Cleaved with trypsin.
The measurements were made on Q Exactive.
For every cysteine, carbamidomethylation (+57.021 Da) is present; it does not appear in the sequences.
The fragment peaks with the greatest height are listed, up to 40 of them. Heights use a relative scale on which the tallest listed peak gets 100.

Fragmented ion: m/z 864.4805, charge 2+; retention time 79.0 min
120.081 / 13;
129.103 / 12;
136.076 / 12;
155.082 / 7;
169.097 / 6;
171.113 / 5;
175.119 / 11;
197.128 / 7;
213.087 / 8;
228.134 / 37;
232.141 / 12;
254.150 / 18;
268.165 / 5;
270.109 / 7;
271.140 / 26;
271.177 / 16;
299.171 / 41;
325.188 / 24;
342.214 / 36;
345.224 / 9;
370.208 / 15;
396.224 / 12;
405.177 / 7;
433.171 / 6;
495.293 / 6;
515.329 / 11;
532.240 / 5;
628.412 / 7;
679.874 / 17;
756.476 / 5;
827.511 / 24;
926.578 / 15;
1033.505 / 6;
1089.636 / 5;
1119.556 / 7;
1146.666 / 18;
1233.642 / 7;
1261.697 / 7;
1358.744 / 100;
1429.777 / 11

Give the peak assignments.
y1: 175.119
y2: 232.141
y3: 345.224
y5: 515.329
y6: 628.412
y7: 756.476
y8: 827.511
y9: 926.578
y10: 1089.636
y11: 1146.666
y12: 1261.697
y13: 1358.744
y13^2: 679.874
y14: 1429.777
b3: 228.134
b4: 299.171
b5: 370.208
a4: 271.177
a5: 342.214
int. AP: 169.097
int. VA: 171.113
int. PN(deam): 213.087
int. PN(deam)G: 270.109
int. PN(deam)GY: 433.171
int. PN(deam)GYV: 532.240
immonium Y: 136.076

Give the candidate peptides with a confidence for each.
AGVAAPN(deam)GYVAQLGIIGR, probability 0.99

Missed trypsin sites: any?
Zero.